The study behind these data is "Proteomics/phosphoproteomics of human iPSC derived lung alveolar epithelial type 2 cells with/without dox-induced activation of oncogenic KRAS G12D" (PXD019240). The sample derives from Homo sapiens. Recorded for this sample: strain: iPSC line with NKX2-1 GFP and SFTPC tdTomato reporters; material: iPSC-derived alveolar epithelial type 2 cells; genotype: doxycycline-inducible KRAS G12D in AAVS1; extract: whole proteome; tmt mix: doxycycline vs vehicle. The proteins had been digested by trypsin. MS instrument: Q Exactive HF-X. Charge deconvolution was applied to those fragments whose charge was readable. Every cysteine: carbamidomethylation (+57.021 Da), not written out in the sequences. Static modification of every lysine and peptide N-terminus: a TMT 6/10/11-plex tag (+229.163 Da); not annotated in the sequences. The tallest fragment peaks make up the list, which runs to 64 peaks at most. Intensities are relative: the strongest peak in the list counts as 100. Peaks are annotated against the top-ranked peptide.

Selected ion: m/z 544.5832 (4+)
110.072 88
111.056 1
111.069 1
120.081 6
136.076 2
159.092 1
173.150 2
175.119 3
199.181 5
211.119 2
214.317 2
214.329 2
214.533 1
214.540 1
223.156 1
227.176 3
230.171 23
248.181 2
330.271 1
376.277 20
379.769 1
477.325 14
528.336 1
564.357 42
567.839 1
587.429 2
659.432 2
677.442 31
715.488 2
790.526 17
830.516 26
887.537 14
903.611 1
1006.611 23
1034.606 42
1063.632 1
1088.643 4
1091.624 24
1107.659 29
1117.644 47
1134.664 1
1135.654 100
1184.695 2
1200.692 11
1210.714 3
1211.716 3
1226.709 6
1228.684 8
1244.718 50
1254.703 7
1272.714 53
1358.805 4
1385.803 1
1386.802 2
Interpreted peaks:
376.277	y1
477.325	y2
564.357	y3
677.442	y4
790.526	y5
903.611	y6
587.429	b1
715.488	b2
830.516	b3
887.537	b4
1034.606	b5
1135.654	b6
1272.714	b7
1385.803	b8
659.432	y4-H2O
1117.644	b6-H2O
1254.703	b7-H2O
1006.611	a5
1107.659	a6
1244.718	a7
199.181	IL-CO internal
227.176	IL internal
110.072	imm H
120.081	imm F
230.171	cleaved tag
1386.802	b8 13C
Hits: {"KQDGFTHILLSTK": "99%"}
PTMs: only the fixed ones
Molecular formula: C91[13C]12H170N21[15N]3O26
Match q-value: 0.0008
Species: Homo sapiens
Measured neutral mass: 2174.304 Da